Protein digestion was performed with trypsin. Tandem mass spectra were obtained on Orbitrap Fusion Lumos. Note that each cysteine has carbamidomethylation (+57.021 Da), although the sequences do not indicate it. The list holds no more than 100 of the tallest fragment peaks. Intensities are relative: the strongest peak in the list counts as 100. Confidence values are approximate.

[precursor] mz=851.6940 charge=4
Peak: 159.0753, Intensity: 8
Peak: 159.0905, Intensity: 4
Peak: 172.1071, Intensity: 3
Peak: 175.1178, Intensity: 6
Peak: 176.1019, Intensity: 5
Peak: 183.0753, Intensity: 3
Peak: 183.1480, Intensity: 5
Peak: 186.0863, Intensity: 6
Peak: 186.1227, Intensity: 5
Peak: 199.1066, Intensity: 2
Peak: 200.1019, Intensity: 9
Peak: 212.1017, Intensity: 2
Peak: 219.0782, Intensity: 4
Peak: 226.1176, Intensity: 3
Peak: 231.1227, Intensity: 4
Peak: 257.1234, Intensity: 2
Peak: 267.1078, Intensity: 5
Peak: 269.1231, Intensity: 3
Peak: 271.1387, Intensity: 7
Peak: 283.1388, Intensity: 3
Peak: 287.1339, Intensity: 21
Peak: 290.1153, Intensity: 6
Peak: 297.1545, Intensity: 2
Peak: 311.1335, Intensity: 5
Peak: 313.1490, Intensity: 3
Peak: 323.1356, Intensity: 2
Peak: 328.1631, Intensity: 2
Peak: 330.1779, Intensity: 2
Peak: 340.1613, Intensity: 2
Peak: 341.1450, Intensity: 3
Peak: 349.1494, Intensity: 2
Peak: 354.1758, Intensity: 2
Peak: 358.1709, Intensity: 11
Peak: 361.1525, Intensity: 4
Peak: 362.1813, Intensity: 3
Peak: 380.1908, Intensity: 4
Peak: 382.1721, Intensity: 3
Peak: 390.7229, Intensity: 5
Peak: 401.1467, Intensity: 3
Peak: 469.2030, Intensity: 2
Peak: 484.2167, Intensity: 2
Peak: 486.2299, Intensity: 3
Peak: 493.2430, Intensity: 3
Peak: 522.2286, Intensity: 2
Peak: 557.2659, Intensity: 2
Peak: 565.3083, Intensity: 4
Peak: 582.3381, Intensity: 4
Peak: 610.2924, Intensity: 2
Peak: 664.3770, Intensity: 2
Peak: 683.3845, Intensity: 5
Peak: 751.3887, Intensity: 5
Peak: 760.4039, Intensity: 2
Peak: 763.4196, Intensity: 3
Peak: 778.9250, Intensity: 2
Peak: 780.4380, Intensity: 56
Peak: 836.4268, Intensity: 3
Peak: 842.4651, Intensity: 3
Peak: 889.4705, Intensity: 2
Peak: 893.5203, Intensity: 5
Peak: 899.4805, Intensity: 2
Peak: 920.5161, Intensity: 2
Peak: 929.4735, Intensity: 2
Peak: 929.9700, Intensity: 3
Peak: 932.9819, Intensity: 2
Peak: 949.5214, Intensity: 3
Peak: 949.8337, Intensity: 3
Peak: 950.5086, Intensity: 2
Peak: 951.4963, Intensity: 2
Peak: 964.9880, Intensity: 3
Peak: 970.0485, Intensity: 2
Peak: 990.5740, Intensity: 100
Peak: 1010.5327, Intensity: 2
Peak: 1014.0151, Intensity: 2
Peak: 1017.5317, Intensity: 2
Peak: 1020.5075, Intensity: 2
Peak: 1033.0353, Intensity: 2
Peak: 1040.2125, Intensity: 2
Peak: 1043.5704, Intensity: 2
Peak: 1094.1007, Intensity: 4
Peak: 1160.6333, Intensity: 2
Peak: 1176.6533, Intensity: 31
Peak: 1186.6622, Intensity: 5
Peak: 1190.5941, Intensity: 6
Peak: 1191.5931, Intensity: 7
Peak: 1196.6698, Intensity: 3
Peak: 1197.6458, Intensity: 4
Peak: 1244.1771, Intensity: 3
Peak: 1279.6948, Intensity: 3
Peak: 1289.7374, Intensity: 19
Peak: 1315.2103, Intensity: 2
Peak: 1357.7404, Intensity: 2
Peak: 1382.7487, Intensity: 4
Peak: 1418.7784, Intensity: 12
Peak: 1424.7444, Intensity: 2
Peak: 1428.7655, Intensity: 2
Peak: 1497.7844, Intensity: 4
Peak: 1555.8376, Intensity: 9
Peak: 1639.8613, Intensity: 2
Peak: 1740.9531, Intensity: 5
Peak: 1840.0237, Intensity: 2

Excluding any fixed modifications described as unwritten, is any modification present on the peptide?
Yes, the peptide is modified: oxidation on M8.

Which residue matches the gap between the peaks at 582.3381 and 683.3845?
The interval measures 101.0464 and matches threonine (T), residue mass 101.0477.

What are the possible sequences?
TGQAQAAM(+15.99)AADGKTFVVGKHELWPIPTFFIR (near certain)

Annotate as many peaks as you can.
159.08	b2
159.09	immonium W
172.11	internal QA-CO
175.12	y1
186.09	internal GQ
186.12	internal GK
199.11	internal PT
200.10	internal QA
219.08	internal AM(+15.99)
257.12	internal GQA
267.11	internal HE
269.12	b3-H2O
271.14	internal AQA
287.13	b3
290.12	internal AAM(+15.99)
328.16	internal QAQ
330.18	a4
340.16	b4-H2O
341.15	b4-NH3
358.17	b4
361.15	internal AAM(+15.99)A
362.18	internal HEL-H2O
380.19	internal HEL
390.72	y6++
469.20	b5-NH3
486.23	b5
493.24	internal PTFF
557.27	b6
565.31	y4-NH3
582.34	y4
610.29	b7-H2O
683.38	y5
780.44	y6
842.47	y13++
893.52	y7
920.52	y15++
949.83	y25+++
970.05	y16++
990.57	y8
1094.10	y18++
1176.65	y9
1186.66	y20++
1244.18	y21++
1279.69	y22++
1289.74	y10
1315.21	y23++
1418.78	y11
1555.84	y12
1740.95	y14
1840.02	y15